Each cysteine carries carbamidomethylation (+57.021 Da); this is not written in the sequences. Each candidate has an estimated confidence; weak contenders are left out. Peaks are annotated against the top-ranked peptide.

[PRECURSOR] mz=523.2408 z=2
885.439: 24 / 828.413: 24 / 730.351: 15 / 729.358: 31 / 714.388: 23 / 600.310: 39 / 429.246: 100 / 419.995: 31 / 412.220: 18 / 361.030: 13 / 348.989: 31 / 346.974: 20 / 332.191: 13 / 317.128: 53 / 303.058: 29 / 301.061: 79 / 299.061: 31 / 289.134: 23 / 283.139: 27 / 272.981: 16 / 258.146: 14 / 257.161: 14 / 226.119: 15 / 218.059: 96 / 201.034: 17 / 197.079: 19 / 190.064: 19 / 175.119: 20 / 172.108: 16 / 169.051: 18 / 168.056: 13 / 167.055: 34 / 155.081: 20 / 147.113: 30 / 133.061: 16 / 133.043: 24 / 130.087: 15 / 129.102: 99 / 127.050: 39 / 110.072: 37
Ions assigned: 147.113 is y1 +K, 332.191 is y3 +GQ, 429.246 is y4 +P, 600.310 is y6 +GN, 729.358 is y7 +E, 828.413 is y8 +V, 885.439 is y9 +G, 218.059 is b2 +CG, 317.128 is b3 +V, 129.102 is y1-H2O, 130.087 is y1-NH3, 257.161 is y2-H2O, 258.146 is y2-NH3, 412.220 is y4-NH3, 133.043 is a1, 190.064 is a2, 289.134 is a3, 155.081 is int. PG, 283.139 is int. PGQ
Sequence: CGVEGNPGQK
Assignment confidence: 0.99
PTMs: only the fixed ones
Elemental formula: C41H68N14O16S
Intensity explained: 56%
Cleavages seen: 7 of 9
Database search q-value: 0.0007
Observed mass: 1044.467 Da
Order not shown by the fragments: G5-N6, G8-Q9

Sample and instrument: The biological material was derived from Arabidopsis thaliana. Proteins were subjected to digestion with trypsin. Mass spectrometer Q Exactive Plus, fragmentation HCD.